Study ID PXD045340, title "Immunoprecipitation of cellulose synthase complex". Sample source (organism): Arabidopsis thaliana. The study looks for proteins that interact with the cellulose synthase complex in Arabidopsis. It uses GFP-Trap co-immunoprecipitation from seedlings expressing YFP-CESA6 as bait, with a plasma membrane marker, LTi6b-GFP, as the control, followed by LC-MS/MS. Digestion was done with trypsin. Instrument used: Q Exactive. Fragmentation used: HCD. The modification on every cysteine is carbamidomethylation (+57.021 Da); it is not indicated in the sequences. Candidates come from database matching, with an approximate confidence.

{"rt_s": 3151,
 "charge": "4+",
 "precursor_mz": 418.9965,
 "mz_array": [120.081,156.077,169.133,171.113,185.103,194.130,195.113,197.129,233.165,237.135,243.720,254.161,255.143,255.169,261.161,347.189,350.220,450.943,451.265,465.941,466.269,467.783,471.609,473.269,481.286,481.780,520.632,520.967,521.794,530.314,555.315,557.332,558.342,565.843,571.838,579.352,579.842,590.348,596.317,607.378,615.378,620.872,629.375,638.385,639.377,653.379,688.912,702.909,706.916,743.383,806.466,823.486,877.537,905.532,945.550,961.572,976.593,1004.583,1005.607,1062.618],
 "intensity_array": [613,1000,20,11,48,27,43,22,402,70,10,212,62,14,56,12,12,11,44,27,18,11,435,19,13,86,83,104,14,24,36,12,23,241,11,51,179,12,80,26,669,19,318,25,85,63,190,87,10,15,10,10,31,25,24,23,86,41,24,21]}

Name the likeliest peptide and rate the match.
IFPRPTSGPLRPVVH [0.99]

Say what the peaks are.
m/z 120.081: imm. F
m/z 156.077: y1+
m/z 169.133: int. PV-CO
m/z 197.129: int. PV
m/z 233.165: a2+
m/z 237.135: y2-H2O+
m/z 254.161: int. PR
m/z 255.143: y2+
m/z 261.161: b2+
m/z 451.265: y4+
m/z 471.609: y13+++
m/z 481.286: y9++
m/z 520.632: y14+++
m/z 520.967: y14+++ isotope
m/z 590.348: y5-NH3+
m/z 596.317: int. PRPTSG
m/z 607.378: y5+
m/z 706.916: y13++
m/z 961.572: y9+
m/z 1062.618: y10+

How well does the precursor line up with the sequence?
Calculation gives m/z 418.9966, hence an error of -0.2 ppm.

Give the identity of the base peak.
m/z 156.077 is y1+: the last residue (H), charge 1+.